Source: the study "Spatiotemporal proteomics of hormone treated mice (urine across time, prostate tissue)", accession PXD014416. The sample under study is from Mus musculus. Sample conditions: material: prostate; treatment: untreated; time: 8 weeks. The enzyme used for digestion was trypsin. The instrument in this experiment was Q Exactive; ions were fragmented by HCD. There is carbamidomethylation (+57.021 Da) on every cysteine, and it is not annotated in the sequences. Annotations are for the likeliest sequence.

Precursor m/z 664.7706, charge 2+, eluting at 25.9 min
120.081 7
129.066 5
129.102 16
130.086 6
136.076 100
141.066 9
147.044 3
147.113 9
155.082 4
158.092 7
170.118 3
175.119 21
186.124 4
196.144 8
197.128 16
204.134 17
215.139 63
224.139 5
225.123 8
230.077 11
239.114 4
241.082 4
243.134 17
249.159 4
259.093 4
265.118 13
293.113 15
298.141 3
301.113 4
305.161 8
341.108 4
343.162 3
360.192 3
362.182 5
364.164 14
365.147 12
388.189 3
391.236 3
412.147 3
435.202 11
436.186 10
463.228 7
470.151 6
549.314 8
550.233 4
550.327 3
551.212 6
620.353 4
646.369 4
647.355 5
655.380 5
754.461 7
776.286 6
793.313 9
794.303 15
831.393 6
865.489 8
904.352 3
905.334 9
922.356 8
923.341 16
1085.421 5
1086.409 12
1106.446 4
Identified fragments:
- 136.076: immonium Y
- 215.139: a(2)
- 243.134: b(2)
- 204.134: y(2)
- 129.102: y(1)-H2O
- 923.341: y(8)
- 794.303: y(7)
- 293.113: internal YE
- 364.164: y(3)
- 265.118: internal YE-CO
- 1086.409: y(9)
- 435.202: y(4)
- 147.113: y(1)
- 905.334: y(8)-H2O
- 225.123: b(2)-H2O
- 130.086: y(1)-NH3
- 776.286: y(7)-H2O
- 550.233: y(5)
- 241.082: internal EE-H2O
- 186.124: y(2)-H2O
- 259.093: internal EE
- 388.189: b(3)-H2O
Top hit: ELYEEN[Deamidated]DACGK, probability 90%
Elemental formula: C54H81N13O24S; Calculated mass: 1327.5238 Da; Precursor mass error: +2.1 ppm; Share of listed intensity explained: 58%; Bonds covered: 8 of 10; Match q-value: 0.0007; Protein: Mucin-2 (Fcgbpl1, E9PVG8); Neutral mass: 1327.527 Da; Order taken from the database: E1-L2, E5-N6